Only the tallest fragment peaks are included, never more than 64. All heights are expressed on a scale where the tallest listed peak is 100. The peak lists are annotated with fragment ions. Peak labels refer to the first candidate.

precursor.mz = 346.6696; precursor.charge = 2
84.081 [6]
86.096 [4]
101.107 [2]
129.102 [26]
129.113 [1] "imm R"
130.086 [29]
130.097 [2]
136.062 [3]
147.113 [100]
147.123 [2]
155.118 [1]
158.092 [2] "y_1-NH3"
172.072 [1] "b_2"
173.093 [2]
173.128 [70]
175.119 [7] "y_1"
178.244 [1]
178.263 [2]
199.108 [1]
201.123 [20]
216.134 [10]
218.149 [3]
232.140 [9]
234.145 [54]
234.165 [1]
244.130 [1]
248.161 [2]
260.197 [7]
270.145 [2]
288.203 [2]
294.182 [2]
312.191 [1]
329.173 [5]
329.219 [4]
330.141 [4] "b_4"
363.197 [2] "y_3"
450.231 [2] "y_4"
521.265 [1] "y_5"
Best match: GNASTSR
Estimated confidence: 90%
Molecular formula: C25H45N11O12; Matched intensity: 5%; Cleavages seen: 4 of 6; Observed mass: 691.325 Da; Residues the ladder does not order: G1-N2, T5-S6

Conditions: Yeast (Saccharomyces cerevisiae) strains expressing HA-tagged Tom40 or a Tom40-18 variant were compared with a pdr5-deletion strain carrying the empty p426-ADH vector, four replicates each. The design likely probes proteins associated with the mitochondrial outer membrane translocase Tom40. Sample conditions: organism: Saccharomyces cerevisiae. The digesting enzyme was trypsin. Precursor fragmentation: HCD.